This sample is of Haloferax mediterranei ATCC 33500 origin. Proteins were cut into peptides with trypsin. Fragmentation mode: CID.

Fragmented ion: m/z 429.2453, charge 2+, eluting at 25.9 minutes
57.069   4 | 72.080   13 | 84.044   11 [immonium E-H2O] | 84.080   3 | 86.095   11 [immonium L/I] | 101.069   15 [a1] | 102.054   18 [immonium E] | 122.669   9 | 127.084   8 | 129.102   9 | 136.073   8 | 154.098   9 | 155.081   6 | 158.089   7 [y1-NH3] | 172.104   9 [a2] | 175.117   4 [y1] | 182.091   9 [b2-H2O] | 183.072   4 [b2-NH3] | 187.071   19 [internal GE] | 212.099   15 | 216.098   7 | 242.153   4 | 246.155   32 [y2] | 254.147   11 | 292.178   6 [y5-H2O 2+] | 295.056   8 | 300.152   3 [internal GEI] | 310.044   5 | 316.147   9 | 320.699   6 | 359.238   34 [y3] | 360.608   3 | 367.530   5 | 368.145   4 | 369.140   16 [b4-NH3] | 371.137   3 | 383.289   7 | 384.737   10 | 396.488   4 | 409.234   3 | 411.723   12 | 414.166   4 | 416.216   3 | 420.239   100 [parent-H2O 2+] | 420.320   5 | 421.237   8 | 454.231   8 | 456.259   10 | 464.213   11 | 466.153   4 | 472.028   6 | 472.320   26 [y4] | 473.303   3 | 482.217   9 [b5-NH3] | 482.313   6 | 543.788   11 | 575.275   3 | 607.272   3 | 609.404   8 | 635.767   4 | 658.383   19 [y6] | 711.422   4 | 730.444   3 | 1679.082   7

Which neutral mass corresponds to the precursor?
From (m/z − 1.00728) × 2 we get 856.476 Da.

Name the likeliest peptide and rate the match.
QAGEILAR (very high)

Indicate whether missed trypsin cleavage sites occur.
Missed cleavages: none.